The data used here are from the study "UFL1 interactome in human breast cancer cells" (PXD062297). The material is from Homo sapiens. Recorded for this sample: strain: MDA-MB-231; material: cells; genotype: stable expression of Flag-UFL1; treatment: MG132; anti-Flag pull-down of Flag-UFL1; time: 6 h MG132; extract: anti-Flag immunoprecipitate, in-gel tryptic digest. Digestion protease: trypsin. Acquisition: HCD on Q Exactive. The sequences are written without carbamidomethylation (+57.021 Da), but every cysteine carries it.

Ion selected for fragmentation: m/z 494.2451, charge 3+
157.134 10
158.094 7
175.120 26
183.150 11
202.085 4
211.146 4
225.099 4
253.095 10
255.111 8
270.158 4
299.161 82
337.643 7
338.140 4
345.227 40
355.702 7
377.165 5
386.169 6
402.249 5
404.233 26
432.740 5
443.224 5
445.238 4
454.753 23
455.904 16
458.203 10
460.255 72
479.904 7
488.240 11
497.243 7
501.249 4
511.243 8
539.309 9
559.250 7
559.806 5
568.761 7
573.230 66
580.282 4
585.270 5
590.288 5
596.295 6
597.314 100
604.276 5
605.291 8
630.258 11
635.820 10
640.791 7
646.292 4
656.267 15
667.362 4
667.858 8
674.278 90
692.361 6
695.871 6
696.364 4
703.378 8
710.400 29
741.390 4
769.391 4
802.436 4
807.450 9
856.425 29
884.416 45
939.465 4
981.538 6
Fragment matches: 158.094 is y1-NH3, 175.120 is y1, 183.150 is internal-PL-CO, 211.146 is internal-PL, 225.099 is internal-HD-CO, 253.095 is internal-HD, 255.111 is b2-NH3, 299.161 is y5²⁺, 337.643 is b6²⁺, 345.227 is y3, 355.702 is y6²⁺, 377.165 is b7-H2O²⁺, 386.169 is b7²⁺, 404.233 is y7²⁺, 443.224 is y4-NH3, 454.753 is y8²⁺, 455.904 is y12³⁺, 458.203 is b4, 460.255 is y4, 488.240 is precursor-H2O³⁺, 511.243 is b9²⁺, 568.761 is b10²⁺, 573.230 is b5, 580.282 is y5-NH3, 596.295 is y11-H2O²⁺, 597.314 is y5, 604.276 is b11²⁺, 656.267 is b6-H2O, 674.278 is b6, 710.400 is y6, 807.450 is y7, 856.425 is a8, 884.416 is b8
Putative peptide: DREGDTPLHDAVR
Assignment confidence: very strong
Modified residues: none
Chemical formula: C60H97N21O23
Monoisotopic mass: 1479.7066 Da
Precursor error: +4.6 ppm
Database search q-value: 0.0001
Probably mixed in: SGGASHSELIHNLR (3+, m/z 493.26): 202.085 is b3, 402.249 is y3, 539.309 is y4, 939.465 is b10